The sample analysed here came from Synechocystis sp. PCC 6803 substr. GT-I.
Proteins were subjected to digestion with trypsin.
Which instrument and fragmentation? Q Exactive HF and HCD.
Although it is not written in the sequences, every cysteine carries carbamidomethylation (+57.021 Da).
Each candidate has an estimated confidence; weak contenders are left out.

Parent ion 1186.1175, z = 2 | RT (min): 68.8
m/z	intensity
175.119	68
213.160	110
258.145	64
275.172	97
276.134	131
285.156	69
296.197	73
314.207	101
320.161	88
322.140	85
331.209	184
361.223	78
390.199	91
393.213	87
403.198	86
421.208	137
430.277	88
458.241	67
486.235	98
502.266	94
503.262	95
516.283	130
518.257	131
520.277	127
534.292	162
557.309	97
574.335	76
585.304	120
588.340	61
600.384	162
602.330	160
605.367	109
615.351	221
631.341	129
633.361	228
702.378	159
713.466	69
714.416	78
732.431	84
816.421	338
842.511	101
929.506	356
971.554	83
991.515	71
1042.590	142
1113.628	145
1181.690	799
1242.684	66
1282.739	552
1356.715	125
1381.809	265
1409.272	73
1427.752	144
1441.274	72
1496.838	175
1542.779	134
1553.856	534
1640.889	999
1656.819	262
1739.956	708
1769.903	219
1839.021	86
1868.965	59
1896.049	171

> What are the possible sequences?
1. FAGLNVLNDANEAIINALQDQK [confident]

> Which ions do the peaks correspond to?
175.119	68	?
213.160	110	?
258.145	64	y2-NH3
275.172	97	y2
276.134	131	b3
285.156	69	GLN internal
296.197	73	?
314.207	101	?
320.161	88	?
322.140	85	?
331.209	184	?
361.223	78	?
390.199	91	y3
393.213	87	?
403.198	86	?
421.208	137	?
430.277	88	?
458.241	67	?
486.235	98	b5-NH3
502.266	94	?
503.262	95	b5
516.283	130	?
518.257	131	y4
520.277	127	?
534.292	162	?
557.309	97	?
574.335	76	a6
585.304	120	b6-NH3
588.340	61	?
600.384	162	?
602.330	160	b6
605.367	109	?
615.351	221	?
631.341	129	y5
633.361	228	?
702.378	159	y6
713.466	69	?
714.416	78	?
732.431	84	?
816.421	338	y7
842.511	101	?
929.506	356	y8
971.554	83	?
991.515	71	?
1042.590	142	y9
1113.628	145	y10
1181.690	799	?
1242.684	66	?
1282.739	552	?
1356.715	125	y12
1381.809	265	?
1409.272	73	?
1427.752	144	y13
1441.274	72	?
1496.838	175	?
1542.779	134	y14
1553.856	534	?
1640.889	999	?
1656.819	262	y15
1739.956	708	?
1769.903	219	y16
1839.021	86	?
1868.965	59	y17
1896.049	171	?
Probably mixed in: LVTYGVVSGDVTPIEEIGLVGVR [z=2] - y1 175.119, b2 213.160, b3 314.207, y3 331.209, y4 430.277, b5 534.292, y6 600.384, b6 633.361, y7 713.466, b7 732.431, y8 842.511, y9 971.554, b10 991.515, y11 1181.690, y12 1282.739, y13 1381.809, y14 1496.838, y15 1553.856, y16 1640.889, y17 1739.956, y18 1839.021, y19 1896.049